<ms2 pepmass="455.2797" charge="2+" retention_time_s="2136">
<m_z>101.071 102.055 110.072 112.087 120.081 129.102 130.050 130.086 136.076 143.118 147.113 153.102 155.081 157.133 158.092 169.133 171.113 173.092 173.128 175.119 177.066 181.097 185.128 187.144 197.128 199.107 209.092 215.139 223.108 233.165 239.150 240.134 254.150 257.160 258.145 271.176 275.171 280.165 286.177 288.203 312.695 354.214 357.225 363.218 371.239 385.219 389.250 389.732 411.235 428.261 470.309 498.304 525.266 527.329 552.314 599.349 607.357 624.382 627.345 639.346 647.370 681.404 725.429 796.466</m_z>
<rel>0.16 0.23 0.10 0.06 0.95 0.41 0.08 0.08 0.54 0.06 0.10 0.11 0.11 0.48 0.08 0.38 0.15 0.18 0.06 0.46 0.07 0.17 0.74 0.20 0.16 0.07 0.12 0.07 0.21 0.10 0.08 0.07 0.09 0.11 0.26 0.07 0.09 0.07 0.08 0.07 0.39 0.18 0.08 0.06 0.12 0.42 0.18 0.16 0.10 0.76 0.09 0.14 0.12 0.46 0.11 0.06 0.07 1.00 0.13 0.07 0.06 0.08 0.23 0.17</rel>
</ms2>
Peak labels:
y1 +R	175.119
y3 +PV	371.239
y4 +G	428.261
y5 +V	527.329
y6 +P	624.382
y6 2+	312.695
y7 +T	725.429
y7 2+	363.218
y8 +A	796.466
b2 +IA	185.128
b3 +T	286.177
y1-NH3	158.092
y2-NH3	257.160
y3-NH3	354.214
y4-NH3	411.235
y6-NH3	607.357
y8-H2O 2+	389.732
a2	157.133
int GP	155.081
int PV-CO	169.133
int TP-CO	171.113
int AT	173.092
int TP-H2O	181.097
int PV	197.128
int TP	199.107
int PVG	254.150
imm R-NH3	112.087
Likeliest peptide: IATPVGPVR, probability 99%
Modifications: none; Chemical formula: C41H72N12O11; Calculated monoisotopic mass: 908.5444 Da; Mass error: +0.5 ppm; Bond coverage: 7 of 8; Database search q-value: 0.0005; Order not shown by the fragments: P7-V8

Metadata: The origin of the sample is Synechococcus elongatus PCC 7942 = FACHB-805. Recorded for this sample: strain: PCC 7942; material: isolated thylakoid membranes; genotype: wild type; medium: BG11; treatment: growth light (40 µmol photons m-2 s-1); time: 14 days. Enzyme: trypsin. MS used: Q Exactive.